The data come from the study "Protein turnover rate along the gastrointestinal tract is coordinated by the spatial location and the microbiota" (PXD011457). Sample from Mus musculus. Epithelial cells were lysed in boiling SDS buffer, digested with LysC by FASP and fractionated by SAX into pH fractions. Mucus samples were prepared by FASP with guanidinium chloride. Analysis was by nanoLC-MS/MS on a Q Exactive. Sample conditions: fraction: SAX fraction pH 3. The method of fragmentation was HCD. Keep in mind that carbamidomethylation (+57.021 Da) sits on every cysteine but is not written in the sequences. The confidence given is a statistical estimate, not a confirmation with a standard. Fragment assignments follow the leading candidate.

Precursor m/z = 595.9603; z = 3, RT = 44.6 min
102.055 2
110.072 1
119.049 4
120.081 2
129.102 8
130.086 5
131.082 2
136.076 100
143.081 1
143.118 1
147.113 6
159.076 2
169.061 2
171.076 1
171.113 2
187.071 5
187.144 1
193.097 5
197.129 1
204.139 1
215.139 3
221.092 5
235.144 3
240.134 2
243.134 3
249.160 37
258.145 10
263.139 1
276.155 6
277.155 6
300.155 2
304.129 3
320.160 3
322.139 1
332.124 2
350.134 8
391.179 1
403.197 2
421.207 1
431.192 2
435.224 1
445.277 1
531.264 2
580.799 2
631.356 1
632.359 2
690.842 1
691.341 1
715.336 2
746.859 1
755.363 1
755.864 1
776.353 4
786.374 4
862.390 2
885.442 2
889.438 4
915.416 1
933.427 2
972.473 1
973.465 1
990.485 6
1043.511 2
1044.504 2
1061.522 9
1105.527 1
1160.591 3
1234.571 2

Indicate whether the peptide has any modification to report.
None.

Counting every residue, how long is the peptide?
Number of residues: 15.

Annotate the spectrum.
147.11 [y1], 276.16 [y2], 391.18 [y3], 776.35 [y6], 889.44 [y7], 990.49 [y8], 1061.52 [y9], 531.26 [y9++], 1160.59 [y10], 580.80 [y10++], 690.84 [y12++], 755.36 [y13++], 277.16 [b2], 755.86 [b13++], 129.10 [y1-H2O], 130.09 [y1-NH3], 258.15 [y2-H2O], 972.47 [y8-H2O], 973.47 [y8-NH3], 1043.51 [y9-H2O], 1044.50 [y9-NH3], 746.86 [b13-H2O++], 249.16 [a2], 143.12 [internal VA-CO], 159.08 [internal EG-CO], 169.06 [internal EG-H2O], 171.11 [internal VA], 187.07 [internal EG], 187.14 [internal TL-CO], 193.10 [internal GY-CO], 197.13 [internal TL-H2O], 215.14 [internal TL], 221.09 [internal GY], 235.14 [internal YV-CO], 243.13 [internal LE], 263.14 [internal YV], 300.16 [internal LEG], 320.16 [internal GYV], 332.12 [internal EGY-H2O], 350.13 [internal EGY], 435.22 [internal YVAT], 102.06 [imm E], 136.08 [imm Y], 691.34 [y12++ isotope]

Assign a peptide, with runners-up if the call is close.
  YLEGYVATLNRDDEK: almost certain, 99%

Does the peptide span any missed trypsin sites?
The count is 1, after R11.

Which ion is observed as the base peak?
m/z 136.076 is labelled imm Y, which refers to the immonium ion of tyrosine.

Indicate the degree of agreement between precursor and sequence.
The theoretical m/z is 595.9600, which gives an error of +0.5 ppm.